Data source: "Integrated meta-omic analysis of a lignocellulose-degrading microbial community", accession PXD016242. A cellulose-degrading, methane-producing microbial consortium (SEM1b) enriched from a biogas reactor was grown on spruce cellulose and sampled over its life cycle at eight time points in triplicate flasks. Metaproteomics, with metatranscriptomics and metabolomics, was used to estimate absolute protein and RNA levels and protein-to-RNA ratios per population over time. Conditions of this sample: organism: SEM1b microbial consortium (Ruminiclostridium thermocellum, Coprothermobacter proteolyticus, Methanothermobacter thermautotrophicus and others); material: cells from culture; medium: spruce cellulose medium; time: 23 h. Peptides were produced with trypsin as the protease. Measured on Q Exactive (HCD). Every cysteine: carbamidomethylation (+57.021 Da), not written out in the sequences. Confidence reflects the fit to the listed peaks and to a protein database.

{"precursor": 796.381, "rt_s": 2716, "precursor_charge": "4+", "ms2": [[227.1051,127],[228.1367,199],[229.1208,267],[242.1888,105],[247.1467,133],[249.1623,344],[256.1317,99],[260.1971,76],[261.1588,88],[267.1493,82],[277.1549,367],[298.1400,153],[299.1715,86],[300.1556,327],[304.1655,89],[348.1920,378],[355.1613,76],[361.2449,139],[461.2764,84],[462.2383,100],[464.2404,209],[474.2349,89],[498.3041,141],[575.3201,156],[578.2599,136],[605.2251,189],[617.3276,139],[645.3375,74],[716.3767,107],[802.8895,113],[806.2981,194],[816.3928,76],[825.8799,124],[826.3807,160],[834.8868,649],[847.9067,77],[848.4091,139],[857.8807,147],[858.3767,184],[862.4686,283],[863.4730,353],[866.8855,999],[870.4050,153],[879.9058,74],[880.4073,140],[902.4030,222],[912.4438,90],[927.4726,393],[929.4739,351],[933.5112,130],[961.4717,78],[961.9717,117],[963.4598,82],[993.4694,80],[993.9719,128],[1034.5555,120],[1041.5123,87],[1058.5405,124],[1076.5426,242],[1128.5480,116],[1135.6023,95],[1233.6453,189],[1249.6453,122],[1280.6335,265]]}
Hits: {"LYAINPEAGFFGVAPGTSM[+15.9949]DSNPNAM[+15.9949]HTIK": 0.99}
Mods: oxidation on M19 and oxidation on M26 | Monoisotopic mass: 3181.4849 Da | Explained intensity: 68% | Protein match: Phosphoenolpyruvate carboxykinase [GTP] (pckG, A3DJE3) | Species: Acetivibrio thermocellus | Precursor neutral mass: 3181.495 Da | Residues the ladder does not order: L1-Y2, P6-G9, F11-G12, P15-D20, P23-N24, I29-K30
What each peak is:
| m/z | ion |
|---|---|
| 227.11 | int PE |
| 228.14 | int IN |
| 242.19 | y2-H2O+ |
| 249.16 | a2+ |
| 256.13 | int PGT |
| 260.20 | y2+ |
| 277.15 | b2+ |
| 298.14 | int PEA |
| 299.17 | int AIN |
| 304.17 | int FGV |
| 348.19 | b3+ |
| 355.16 | int PEAG |
| 361.24 | y3+ |
| 461.28 | b4+ |
| 462.24 | int YAIN |
| 464.24 | y8++ |
| 498.30 | y4+ |
| 575.32 | b5+ |
| 578.26 | y16+++ |
| 605.23 | int PGTSM[+15.9949]D |
| 645.34 | y5+ |
| 716.38 | y6+ |
| 834.89 | y16-CH4SO++ |
| 857.88 | y16-H2O++ |
| 858.38 | y16-NH3++ |
| 863.47 | y8-CH4SO+ |
| 866.89 | y16++ |
| 870.41 | y17-CH4SO++ |
| 902.40 | y17++ |
| 912.44 | b9-NH3+ |
| 927.47 | y8+ |
| 929.47 | b9+ |
| 1041.51 | y9+ |
| 1058.54 | b10-H2O+ |
| 1076.54 | b10+ |
| 1128.55 | y10+ |
| 1280.63 | b12+ |